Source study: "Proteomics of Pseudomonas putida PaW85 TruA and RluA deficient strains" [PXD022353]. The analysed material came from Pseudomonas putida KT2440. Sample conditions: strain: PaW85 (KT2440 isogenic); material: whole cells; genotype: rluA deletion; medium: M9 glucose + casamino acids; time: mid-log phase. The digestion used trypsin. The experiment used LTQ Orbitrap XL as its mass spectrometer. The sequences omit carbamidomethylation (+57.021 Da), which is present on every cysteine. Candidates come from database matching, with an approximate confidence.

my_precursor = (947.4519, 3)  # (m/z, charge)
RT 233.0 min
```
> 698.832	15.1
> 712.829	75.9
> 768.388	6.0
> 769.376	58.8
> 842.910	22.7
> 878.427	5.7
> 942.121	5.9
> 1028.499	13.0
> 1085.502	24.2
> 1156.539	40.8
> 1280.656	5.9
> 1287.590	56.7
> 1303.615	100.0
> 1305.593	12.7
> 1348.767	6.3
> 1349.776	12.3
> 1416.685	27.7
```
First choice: SNRVDVDELMQHLFATTDLESTYR 90%
Mods: none | Elemental formula: C121H190N34O43S | Precursor error: -3.8 ppm | Matched intensity: 88% | Bond coverage: 7 of 23 | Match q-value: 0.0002 | Neutral mass: 2839.334 Da
Marked peaks: b12 2+ = 712.83, y6 = 768.39, b13 2+ = 769.38, b14 2+ = 842.91, b15 2+ = 878.43, b9 = 1028.50, y9 = 1085.50, y10 = 1156.54, b11 = 1287.59, y11 = 1303.62, y12 = 1416.69